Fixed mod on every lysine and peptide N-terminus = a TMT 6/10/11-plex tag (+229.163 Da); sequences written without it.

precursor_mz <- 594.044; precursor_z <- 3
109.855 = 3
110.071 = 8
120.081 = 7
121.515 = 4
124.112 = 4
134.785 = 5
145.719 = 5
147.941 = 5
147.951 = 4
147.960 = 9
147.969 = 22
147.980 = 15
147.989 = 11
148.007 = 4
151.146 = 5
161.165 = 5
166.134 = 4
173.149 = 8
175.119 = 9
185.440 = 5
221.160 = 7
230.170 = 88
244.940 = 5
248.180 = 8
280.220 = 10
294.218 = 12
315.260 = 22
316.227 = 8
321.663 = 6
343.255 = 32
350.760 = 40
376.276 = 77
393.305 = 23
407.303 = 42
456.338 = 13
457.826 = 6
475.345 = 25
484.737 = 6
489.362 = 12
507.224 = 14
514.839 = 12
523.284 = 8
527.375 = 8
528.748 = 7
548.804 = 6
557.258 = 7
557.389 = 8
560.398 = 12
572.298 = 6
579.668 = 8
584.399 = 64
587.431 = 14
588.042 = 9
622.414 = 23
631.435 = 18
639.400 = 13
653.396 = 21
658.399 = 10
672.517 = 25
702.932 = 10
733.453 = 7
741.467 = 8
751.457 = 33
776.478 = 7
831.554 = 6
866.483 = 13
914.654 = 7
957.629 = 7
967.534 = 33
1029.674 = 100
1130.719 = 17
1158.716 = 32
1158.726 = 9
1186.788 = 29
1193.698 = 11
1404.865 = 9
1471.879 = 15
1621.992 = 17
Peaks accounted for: 120.08 [imm F] | 230.17 [tag ion] | 294.22 [b1++] | 350.76 [b2++] | 376.28 [y1] | 407.30 [b3++] | 457.83 [b4++] | 475.35 [y2] | 587.43 [b1] | 588.04 [p-H2O+++] | 622.41 [y3] | 653.40 [b7++] | 672.52 [a2] | 702.93 [b8++] | 733.45 [y4-H2O] | 751.46 [y4] | 866.48 [y5] | 914.65 [b4] | 967.53 [y6] | 1029.67 [b5] | 1130.72 [a6] | 1158.72 [b6] | 1193.70 [y8] | 1404.87 [b8]
Possible peptides:
  KLITDEFVK, probability 99%
Molecular formula: C75[13C]12H145N14[15N]3O21 | Calculated mass: 1779.1115 Da | Source protein: MAGE family member D2 (MAGED2, A0A8C0NCF1) | Residues: 413-421 | Measured neutral mass: 1779.110 Da

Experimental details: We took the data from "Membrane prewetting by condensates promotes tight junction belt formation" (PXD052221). Sample species: Canis lupus familiaris. Conditions of this sample: strain: MDCK-II. Digestion protease: trypsin. For these measurements the instrument was Orbitrap Fusion Lumos.